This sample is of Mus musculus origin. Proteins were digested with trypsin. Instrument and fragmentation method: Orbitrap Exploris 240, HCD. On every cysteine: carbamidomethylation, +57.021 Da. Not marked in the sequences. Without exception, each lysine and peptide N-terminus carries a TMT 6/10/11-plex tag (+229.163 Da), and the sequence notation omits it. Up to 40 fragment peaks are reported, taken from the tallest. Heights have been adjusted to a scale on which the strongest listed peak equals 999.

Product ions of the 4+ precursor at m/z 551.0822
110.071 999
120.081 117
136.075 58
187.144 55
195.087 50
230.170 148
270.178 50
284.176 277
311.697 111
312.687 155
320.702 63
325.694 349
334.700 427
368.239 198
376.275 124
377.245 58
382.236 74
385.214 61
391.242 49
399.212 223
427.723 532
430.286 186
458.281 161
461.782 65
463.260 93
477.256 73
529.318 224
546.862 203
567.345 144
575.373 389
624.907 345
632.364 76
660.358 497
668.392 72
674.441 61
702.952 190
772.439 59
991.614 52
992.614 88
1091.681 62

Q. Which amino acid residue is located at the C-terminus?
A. Lysine (K).

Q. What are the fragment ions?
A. imm. H at 110.071 | b6++ at 427.723 | b4 at 660.358 | y6++ at 575.373 | y7++ at 624.907 | b3 at 529.318 | b5++ at 399.212 | y5++ at 546.862 | y9++ at 702.952 | a2 at 430.286 | b2 at 458.281 | intact tag at 230.170 | y1 at 376.275 | a4 at 632.364 | b7++ at 477.256 | y8++ at 674.441 | imm. Y at 136.075 | int HG at 195.087

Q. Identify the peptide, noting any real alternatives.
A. IDAMHGVVGPYVKK (99%)

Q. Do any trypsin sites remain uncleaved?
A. The sequence shows 1: after K13.

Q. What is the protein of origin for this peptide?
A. Phosphoglucomutase-1 (Pgm1, Q9D0F9), residues 222 to 235.

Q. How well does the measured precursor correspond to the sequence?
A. The calculated m/z equals 551.0825; accordingly, the error equals -0.6 ppm.